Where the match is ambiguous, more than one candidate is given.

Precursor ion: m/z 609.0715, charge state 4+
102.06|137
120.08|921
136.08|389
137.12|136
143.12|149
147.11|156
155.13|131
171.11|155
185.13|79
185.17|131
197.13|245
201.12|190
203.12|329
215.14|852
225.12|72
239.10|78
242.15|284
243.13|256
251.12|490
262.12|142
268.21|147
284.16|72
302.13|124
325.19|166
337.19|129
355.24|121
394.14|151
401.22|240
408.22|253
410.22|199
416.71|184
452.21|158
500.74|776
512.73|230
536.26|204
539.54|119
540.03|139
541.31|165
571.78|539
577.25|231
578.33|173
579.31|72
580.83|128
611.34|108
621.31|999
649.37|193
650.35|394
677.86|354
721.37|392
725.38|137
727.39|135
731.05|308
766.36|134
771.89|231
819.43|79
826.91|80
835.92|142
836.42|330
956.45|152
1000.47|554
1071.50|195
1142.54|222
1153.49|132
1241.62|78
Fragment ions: {"y1": 147.11, "y8": 766.36, "y9++": 452.21, "y10": 1000.47, "y10++": 500.74, "y11": 1071.50, "y11++": 536.26, "y12": 1142.54, "y12++": 571.78, "y13": 1241.62, "y13++": 621.31, "y14++": 677.86, "y15++": 721.37, "y16++": 771.89, "y18++": 835.92, "y24+++": 731.05, "b2": 243.13, "b6": 579.31, "b7": 650.35, "y18-H2O++": 826.91, "b2-H2O": 225.12, "a1": 102.06, "a2": 215.14, "internal IG-CO": 143.12, "internal IG": 171.11, "internal AI": 185.13, "internal SL": 201.12, "internal AIG": 242.15, "internal PPAA": 337.19, "internal LVAA": 355.24, "internal PPAAA": 408.22}
Hits:
1) ELPPAAAIGATSLVAAPHSSSSSPSK | 0.99
PTMs: none
Calculated monoisotopic mass: 2432.2547 Da
Mass error: +0.9 ppm
Explained intensity: 56%
Backbone bonds with an ion: 14 of 25
Organism: Homo sapiens
Precursor neutral mass: 2432.257 Da
Stretches of unproven order: E1-L2, P3-A6, G9-A10, S19-S25

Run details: Sample origin: Homo sapiens. Sample conditions: material: cells; strain: 143B.TK- and its rho0 derivative (mixed); method: SILAC labelling, Q Exactive; silac mix: rho0 cells versus parental 143B.TK- cells. The enzyme used for digestion was trypsin. Fragmented using HCD.